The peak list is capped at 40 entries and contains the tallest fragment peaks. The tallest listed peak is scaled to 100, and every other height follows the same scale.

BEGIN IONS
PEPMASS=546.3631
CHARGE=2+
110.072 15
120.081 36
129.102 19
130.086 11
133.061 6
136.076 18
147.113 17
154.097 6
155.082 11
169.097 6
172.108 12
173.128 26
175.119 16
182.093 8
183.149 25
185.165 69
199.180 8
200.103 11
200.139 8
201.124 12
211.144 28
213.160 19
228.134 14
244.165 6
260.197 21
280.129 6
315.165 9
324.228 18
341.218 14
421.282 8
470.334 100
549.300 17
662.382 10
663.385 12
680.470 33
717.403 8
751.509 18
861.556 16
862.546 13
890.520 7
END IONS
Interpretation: LVQAPIPLLK, very high, 99%
Theoretical neutral mass: 1090.7114 Da | Mass error: +0.2 ppm | Bond coverage: 6 of 9 | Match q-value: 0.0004
Peak labels:
  129.10 y1-H2O
  130.09 y1-NH3
  147.11 y1
  169.10 AP internal
  172.11 QA-CO internal
  183.15 PI-CO internal
  185.17 a2
  200.10 QA internal
  200.14 VQ-CO internal
  211.14 PI internal
  213.16 b2
  228.13 VQ internal
  260.20 y2
  324.23 IPL internal
  341.22 b3
  421.28 PIPL internal
  470.33 y4
  680.47 y6
  751.51 y7
  862.55 y8-NH3

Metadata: Species in the dataset: Spodoptera frugiperda and Trichoplusia ni. Sample details: strain: Sf21; material: cells; extract: tryptic peptides, high pH reversed-phase prefractionated; method: MaxQuant Andromeda peak list, HCD FTMS. The protein sample was treated with trypsin for digestion. Where isotope peaks gave a fragment's charge, it was converted to its singly charged m/z.